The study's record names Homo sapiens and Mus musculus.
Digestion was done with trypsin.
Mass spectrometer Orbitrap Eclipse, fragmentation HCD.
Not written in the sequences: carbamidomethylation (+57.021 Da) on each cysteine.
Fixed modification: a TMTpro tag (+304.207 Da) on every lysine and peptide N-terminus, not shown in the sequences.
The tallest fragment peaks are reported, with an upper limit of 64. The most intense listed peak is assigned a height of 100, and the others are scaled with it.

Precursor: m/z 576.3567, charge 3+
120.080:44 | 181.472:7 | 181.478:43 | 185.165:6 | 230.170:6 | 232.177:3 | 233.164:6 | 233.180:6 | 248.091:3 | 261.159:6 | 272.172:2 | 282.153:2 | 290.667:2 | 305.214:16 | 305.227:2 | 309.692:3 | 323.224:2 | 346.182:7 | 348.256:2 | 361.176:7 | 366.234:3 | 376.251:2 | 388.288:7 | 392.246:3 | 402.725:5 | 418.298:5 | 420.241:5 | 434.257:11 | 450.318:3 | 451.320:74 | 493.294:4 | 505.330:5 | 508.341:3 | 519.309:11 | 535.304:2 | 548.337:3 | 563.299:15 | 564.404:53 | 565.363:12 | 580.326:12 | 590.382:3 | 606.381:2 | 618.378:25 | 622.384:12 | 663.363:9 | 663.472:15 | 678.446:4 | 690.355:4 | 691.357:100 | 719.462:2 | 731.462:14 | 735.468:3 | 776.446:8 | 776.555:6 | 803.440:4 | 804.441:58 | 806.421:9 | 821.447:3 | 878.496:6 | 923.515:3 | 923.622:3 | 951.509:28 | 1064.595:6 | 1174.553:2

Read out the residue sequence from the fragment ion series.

The precursor at m/z 576.3567 with charge 3+ has a neutral mass of 1726.048 Da.

With water plus a proton (19.018) as the starting point, the y ladder from the C-terminus reads:
y1 451.320: +432.302 = K(+304.21)
y2 564.404: +113.084 = L/I
y3 663.472: +99.068 = V
y4 776.555: +113.083 = L/I
y5 923.622: +147.067 = F
Step from the final y ion to the whole peptide (MH+): 803.43 = a gap of unknown composition

With a proton (1.007) as the starting point, the b ladder from the N-terminus reads:
b1 434.257: +433.250 = E with the terminal +304.21
b2 563.299: +129.042 = E
b3 691.357: +128.058 = Q
b4 804.441: +113.084 = L/I
b5 951.509: +147.068 = F
b6 1064.595: +113.086 = L/I
The last b ion falls 644.45 short of MH+ minus water, which corresponds to a gap of unknown composition

This spectrum was matched to EEQIFLVLK, which has a computed mass of 1726.053 Da. Note that the steps do not separate L from I.

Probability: 99%
Fragment assignments: 120.080 (imm F) | 233.164 (internal IF-CO) | 261.159 (internal IF) | 305.214 (whole tag) | 434.257 (b1) | 451.320 (y1) | 535.304 (a2) | 563.299 (b2) | 564.404 (y2) | 663.363 (a3) | 663.472 (y3) | 691.357 (b3) | 776.446 (a4) | 776.555 (y4) | 804.441 (b4) | 923.515 (a5) | 923.622 (y5) | 951.509 (b5) | 1064.595 (b6)